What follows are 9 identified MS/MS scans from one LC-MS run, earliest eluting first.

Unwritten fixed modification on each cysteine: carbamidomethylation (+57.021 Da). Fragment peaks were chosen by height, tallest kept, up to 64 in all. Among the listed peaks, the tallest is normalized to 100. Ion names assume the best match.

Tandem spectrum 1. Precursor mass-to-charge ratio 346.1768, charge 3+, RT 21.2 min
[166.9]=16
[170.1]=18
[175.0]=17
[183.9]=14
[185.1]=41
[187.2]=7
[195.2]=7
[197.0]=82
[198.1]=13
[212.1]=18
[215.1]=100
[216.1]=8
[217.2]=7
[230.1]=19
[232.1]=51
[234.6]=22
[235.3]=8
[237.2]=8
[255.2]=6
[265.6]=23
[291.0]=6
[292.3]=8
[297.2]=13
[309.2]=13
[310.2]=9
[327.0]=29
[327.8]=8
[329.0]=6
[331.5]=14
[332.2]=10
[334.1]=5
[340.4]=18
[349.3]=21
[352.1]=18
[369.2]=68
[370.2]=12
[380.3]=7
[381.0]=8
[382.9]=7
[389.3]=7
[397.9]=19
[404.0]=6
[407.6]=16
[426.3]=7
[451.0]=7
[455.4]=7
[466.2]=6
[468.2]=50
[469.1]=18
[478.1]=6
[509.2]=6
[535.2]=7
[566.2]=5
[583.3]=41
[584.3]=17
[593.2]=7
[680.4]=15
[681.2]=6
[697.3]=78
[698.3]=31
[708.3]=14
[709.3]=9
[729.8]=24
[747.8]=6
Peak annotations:
175.0,y1 +R
232.1,y2 +G
369.2,y3 +H
185.1,y3^2
468.2,y4 +V
234.6,y4^2
583.3,y5 +D
292.3,y5^2
697.3,y6 +N
349.3,y6^2
397.9,y7^2 +P
352.1,y3-NH3
566.2,y5-NH3
215.1,a2
370.2,y3 iso1
469.1,y4 iso1
584.3,y5 iso1
698.3,y6 iso1
Possible peptides:
1. EIPNDVHGR, confident
Molecular formula: C43H69N15O15
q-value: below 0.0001
Taxon: Filifactor alocis
Residues whose order the peaks leave open: E1-I2

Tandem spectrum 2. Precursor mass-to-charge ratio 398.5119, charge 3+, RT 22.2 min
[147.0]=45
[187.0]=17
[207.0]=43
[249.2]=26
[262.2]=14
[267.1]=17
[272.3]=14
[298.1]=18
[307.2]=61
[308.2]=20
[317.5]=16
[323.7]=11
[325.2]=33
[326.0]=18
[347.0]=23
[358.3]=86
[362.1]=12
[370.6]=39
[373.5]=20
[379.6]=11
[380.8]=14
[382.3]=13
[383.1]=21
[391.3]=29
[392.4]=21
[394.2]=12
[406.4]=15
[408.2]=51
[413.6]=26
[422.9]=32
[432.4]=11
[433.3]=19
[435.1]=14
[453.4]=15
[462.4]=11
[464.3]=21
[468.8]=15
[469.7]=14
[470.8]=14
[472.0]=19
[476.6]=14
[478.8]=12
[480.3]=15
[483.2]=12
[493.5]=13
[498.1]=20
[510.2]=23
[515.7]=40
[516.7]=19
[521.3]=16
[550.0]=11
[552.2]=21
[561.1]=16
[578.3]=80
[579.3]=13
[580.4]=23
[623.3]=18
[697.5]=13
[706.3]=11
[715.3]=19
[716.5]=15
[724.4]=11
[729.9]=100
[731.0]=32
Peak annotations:
147.0,y1 +K
307.2,y2 +C
408.2,y3 +T
521.3,y4 +I
578.3,y5 +G
715.3,y6 +H
358.3,y6^2
422.9,y7^2 +E
480.3,y8^2 +D
515.7,y9^2 +A
207.0,a2
579.3,y5 iso1
Possible peptides:
1. YADEHGITCK, confident
Molecular formula: C50H76N14O18S
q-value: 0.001
Taxon: Filifactor alocis
Residues whose order the peaks leave open: none

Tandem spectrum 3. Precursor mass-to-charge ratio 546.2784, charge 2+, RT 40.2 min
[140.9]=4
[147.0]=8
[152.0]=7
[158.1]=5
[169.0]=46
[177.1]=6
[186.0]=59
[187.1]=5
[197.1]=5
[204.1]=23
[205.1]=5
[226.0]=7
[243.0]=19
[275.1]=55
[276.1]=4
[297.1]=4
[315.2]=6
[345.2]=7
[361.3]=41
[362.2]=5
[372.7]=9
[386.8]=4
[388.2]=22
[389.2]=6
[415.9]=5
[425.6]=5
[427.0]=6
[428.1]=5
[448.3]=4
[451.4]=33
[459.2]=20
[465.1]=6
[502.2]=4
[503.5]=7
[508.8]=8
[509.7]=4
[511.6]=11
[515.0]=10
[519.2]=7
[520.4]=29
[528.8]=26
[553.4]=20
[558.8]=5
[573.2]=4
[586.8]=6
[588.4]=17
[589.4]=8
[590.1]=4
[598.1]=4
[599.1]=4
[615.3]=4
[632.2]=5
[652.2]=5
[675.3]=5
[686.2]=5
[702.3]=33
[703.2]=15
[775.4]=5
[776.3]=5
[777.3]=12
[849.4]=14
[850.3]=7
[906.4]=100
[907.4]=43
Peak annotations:
147.0,y1 +K
204.1,y2 +G
275.1,y3 +A
388.2,y4 +I
459.2,y5 +A
588.4,y6 +E
702.3,y7 +N
849.4,y8 +F
906.4,y9 +G
186.0,b2 +GQ
243.0,b3 +G
508.8,y10-H2O^2
169.0,b2-NH3
226.0,b3-NH3
686.2,b7-H2O
158.1,a2
389.2,y4 iso1
589.4,y6 iso1
703.2,y7 iso1
850.3,y8 iso1
907.4,y9 iso1
Possible peptides:
1. GQGFNEAIAGK, confident
Molecular formula: C47H74N14O16
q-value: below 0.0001
Taxon: Filifactor alocis
Residues whose order the peaks leave open: G1-Q2

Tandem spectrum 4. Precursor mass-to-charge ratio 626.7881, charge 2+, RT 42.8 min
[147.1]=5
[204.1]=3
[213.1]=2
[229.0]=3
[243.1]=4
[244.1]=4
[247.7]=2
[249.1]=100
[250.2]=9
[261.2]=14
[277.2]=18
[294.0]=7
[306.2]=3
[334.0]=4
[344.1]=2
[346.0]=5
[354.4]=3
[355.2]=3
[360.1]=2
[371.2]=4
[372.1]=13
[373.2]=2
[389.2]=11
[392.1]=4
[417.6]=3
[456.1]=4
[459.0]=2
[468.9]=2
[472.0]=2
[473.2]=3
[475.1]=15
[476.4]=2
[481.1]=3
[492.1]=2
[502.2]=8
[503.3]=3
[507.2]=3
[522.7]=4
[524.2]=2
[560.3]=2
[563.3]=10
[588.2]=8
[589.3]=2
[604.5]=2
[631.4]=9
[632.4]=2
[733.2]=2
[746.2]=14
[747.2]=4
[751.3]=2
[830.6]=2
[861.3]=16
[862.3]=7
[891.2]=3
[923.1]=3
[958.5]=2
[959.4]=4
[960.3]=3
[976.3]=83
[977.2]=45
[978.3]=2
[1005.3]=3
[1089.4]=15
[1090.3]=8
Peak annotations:
147.1,y1 +K
261.2,y2 +N
389.2,y3 +Q
502.2,y4 +I
631.4,y5 +E
746.2,y6 +D
861.3,y7 +D
976.3,y8 +D
277.2,b2 +YL
392.1,b3 +D
507.2,b4 +D
751.3,b6 +DE
243.1,y2-H2O
371.2,y3-H2O
372.1,y3-NH3
958.5,y8-H2O
959.4,y8-NH3
733.2,b6-H2O
249.1,a2
1089.4,y9 or b9-NH3
373.2,y3-NH3 iso1
503.3,y4 iso1
632.4,y5 iso1
747.2,y6 iso1
862.3,y7 iso1
960.3,y8-NH3 iso1
977.2,y8 iso1
Possible peptides:
1. YLDDDEIQNK, confident
Molecular formula: C53H81N13O22
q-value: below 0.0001
Taxon: Filifactor alocis
Residues whose order the peaks leave open: Y1-L2

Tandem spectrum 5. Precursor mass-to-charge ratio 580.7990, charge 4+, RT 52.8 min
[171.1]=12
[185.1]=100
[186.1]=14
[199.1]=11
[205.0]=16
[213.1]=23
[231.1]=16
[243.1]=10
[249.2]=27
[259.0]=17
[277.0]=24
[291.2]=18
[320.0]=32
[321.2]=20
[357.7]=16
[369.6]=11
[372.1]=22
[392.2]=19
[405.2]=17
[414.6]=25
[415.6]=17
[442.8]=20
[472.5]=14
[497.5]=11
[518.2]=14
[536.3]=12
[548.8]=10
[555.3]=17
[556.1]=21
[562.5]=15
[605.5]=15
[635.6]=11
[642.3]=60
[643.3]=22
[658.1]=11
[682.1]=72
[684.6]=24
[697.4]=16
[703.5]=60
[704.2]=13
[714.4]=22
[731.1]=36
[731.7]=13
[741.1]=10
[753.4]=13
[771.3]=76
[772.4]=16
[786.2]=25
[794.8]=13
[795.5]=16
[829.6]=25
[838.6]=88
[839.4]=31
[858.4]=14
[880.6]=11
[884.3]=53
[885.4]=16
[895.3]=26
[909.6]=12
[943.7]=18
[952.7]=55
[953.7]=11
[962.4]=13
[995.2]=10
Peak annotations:
291.2,y3 +SGK
518.2,y5 +NI
714.4,y7 +PV
858.4,y9 +GS
548.8,y11^2 +TH
605.5,y12^2 +L
731.1,y15^2 +GGH
838.6,y17^2 +SQ
895.3,y18^2 +L
952.7,y19^2 +D
635.6,y19^3
703.5,y21^3 +GM[Oxidation]
213.1,b2 +VL
185.1,a2
Possible peptides:
1. VLGM[Oxidation]DLSQGGHLTHGSPVNISGK, confident
Molecular formula: C98H162N30O33S
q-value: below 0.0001
Taxon: Filifactor alocis
Residues whose order the peaks leave open: V1-L2, G3-M4, S7-Q8, G9-H11, T13-H14, G15-S16, P17-V18, N19-I20, S21-K23

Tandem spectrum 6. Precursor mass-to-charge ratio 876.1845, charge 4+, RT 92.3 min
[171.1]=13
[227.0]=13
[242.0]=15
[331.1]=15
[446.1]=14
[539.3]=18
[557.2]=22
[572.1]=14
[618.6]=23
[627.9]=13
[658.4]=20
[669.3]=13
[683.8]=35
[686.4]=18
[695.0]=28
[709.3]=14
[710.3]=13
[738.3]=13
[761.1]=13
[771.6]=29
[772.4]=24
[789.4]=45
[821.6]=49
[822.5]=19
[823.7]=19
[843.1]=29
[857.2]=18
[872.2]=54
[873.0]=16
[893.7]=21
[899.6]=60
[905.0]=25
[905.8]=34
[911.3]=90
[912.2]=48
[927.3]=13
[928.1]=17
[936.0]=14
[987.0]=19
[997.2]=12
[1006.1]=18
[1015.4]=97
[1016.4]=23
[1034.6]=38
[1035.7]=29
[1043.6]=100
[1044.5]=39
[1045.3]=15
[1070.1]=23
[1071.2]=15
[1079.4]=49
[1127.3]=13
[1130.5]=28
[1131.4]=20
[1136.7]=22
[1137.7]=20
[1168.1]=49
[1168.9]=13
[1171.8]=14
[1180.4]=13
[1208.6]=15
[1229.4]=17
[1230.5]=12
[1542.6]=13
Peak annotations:
658.4,y6
1130.5,y10
1229.4,y11 +V
1542.6,y14 +AEL
936.0,y17^2 +QTV
987.0,y18^2 +T
1043.6,y20^2 +GG
1079.4,y21^2 +A
1136.7,y22^2 +D
1180.4,y23^2 +S
1208.6,y24^2 +G
171.1,b2 +IG
242.0,b3 +A
446.1,b5 +FG
789.4,b8 +LTE
1006.1,y19-H2O^2
1034.6,y20-H2O^2
1070.1,y21-H2O^2
821.6,y7 or y15^2
1015.4,b10 or y19^2
1131.4,y10 iso1
Possible peptides:
1. IGAFGLTEPEAGSDAGGTQTVAELVGDHYILNGNK, confident
Molecular formula: C152H237N41O54
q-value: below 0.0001
Taxon: Filifactor alocis
Residues whose order the peaks leave open: I1-G2, F4-G5, L6-E8, P9-A11, Q19-V21, A22-L24, G26-Y29, I30-K35

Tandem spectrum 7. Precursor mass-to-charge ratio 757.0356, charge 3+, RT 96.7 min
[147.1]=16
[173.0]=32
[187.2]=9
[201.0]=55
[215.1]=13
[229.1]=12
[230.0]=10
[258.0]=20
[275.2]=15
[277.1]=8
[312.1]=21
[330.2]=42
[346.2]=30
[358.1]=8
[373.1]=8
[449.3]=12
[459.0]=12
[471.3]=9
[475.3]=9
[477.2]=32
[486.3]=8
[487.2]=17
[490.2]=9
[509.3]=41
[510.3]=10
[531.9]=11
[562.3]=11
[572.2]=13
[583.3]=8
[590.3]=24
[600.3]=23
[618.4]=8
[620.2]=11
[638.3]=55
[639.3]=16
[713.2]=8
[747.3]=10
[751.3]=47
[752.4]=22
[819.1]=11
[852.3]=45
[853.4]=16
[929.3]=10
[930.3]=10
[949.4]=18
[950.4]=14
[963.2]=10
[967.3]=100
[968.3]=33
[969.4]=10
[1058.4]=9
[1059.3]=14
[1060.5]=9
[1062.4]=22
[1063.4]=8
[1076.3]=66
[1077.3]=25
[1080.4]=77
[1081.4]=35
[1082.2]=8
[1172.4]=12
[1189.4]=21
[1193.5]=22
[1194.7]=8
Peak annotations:
147.1,y1 +K
275.2,y2 +Q
346.2,y3 +A
509.3,y4 +Y
638.3,y5 +E
751.3,y6 +I
852.3,y7 +T
967.3,y8 +D
1080.4,y9 +L
1193.5,y10 +I
201.0,b2 +AE
330.2,b3 +E
477.2,b4 +F
590.3,b5 +I
1076.3,b9
1189.4,b10 +I
258.0,y2-NH3
620.2,y5-H2O
949.4,y8-H2O
531.9,y9-H2O^2
312.1,b3-H2O
459.0,b4-H2O
572.2,b5-H2O
929.3,b8-H2O
930.3,b8-NH3
1058.4,b9-H2O
173.0,a2
1062.4,b18^2 or y9-H2O
510.3,y4 iso1
639.3,y5 iso1
752.4,y6 iso1
853.4,y7 iso1
968.3,y8 iso1
1077.3,b9 iso1
1081.4,y9 iso1
1194.7,y10 iso1
Possible peptides:
1. AEEFINDQEILDTIEYAQK, confident
Molecular formula: C100H153N23O37
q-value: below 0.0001
Taxon: Filifactor alocis
Residues whose order the peaks leave open: A1-E2, N6-E9

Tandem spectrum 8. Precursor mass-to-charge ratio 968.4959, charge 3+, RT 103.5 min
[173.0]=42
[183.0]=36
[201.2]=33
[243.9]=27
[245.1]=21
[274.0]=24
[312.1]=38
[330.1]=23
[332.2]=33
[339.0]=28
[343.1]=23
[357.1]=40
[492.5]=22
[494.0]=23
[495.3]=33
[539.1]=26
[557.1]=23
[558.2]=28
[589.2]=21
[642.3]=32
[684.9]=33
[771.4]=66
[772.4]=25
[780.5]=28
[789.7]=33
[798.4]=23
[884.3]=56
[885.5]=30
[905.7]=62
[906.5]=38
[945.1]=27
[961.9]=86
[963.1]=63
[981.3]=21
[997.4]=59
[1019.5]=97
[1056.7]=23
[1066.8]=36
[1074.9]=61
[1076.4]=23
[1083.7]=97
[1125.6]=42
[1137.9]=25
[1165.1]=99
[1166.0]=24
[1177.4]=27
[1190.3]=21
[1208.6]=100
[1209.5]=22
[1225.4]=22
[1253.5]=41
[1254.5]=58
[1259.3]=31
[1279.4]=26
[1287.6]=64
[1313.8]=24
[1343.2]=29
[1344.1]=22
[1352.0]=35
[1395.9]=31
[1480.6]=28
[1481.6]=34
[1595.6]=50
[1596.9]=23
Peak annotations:
332.2,y3 +GKK
495.3,y4 +Y
642.3,y5 +F
771.4,y6 +E
884.3,y7 +L
997.4,y8 +L
1125.6,y9 +Q
1253.5,y10 +Q
1480.6,y12 +NI
1595.6,y13 +D
798.4,y13^2
905.7,y15^2 +TI
961.9,y16^2 +I
1019.5,y17^2 +D
1083.7,y18^2 +Q
1165.1,y19^2 +Y
1208.6,y20^2 +S
1259.3,y21^2 +T
1287.6,y22^2 +G
1352.0,y23^2 +E
1395.9,y24^2 +S
201.2,b2 +LS
330.1,b3 +E
981.3,b9
1066.8,b19^2
1343.2,y23-H2O^2
183.0,b2-H2O
557.1,b6-H2O
1076.4,b10-H2O
1177.4,b11-H2O
945.1,b17-H2O^2
173.0,a2
772.4,y6 iso1
885.5,y7 iso1
Possible peptides:
1. LSEGTSYQDITIDNIQQLLEFYGKK, confident
Molecular formula: C130H203N31O44
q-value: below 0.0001
Taxon: Filifactor alocis
Residues whose order the peaks leave open: T11-I12, N14-I15, G23-K25

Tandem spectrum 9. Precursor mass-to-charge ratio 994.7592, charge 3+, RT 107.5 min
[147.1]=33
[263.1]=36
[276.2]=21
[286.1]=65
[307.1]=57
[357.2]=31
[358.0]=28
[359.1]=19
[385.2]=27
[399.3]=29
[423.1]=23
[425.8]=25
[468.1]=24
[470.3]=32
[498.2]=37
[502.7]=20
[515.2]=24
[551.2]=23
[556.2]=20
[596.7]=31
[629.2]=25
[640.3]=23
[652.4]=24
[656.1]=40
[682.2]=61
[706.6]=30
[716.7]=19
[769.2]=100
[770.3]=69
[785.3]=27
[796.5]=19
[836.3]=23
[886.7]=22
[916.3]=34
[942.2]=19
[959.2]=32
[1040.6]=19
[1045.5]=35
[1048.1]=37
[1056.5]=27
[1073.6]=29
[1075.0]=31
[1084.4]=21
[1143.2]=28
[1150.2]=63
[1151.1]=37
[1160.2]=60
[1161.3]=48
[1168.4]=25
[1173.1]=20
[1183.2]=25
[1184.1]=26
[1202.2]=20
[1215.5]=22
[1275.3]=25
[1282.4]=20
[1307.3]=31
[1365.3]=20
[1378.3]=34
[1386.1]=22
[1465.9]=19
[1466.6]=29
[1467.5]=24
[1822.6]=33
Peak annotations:
147.1,y1 +K
307.1,y2 +C
551.2,y4 +ED
276.2,y4^2
682.2,y5 +M
769.2,y6 +S
916.3,y7 +F
1045.5,y8 +E
1160.2,y9 +D
1307.3,y10 +M[Oxidation]
1378.3,y11 +A
1822.6,y15
286.1,b3 +VAD
498.2,b5 +VL
656.1,b7 +SA
1143.2,y9-NH3
385.2,b4 or y6^2
1161.3,y9 iso1
Possible peptides:
1. VADVLSALEDFDIESAM[Oxidation]DEFSMEDCK, confident
Molecular formula: C125H192N28O50S3
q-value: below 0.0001
Taxon: Filifactor alocis
Residues whose order the peaks leave open: V1-D3, V4-L5, S6-A7, L8-F11, D12-S15, E23-D24

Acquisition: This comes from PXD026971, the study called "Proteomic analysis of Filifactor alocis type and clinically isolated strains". Origin (species): Filifactor alocis. The study compares the whole proteomes of a Filifactor alocis reference strain and nine clinical oral isolates by label-free quantification, in triplicate cultures per strain. Strains carrying the RTX toxin gene ftxA are compared with strains lacking it. Sample details: material: cells; medium: fastidious anaerobe agar; time: 3 days; extract: tryptic digest (PreOmics iST). Proteins were subjected to digestion with trypsin. Spectra from Orbitrap Fusion, fragmentation method HCD. Fragment masses are of low resolution, good to about 0.5 m/z.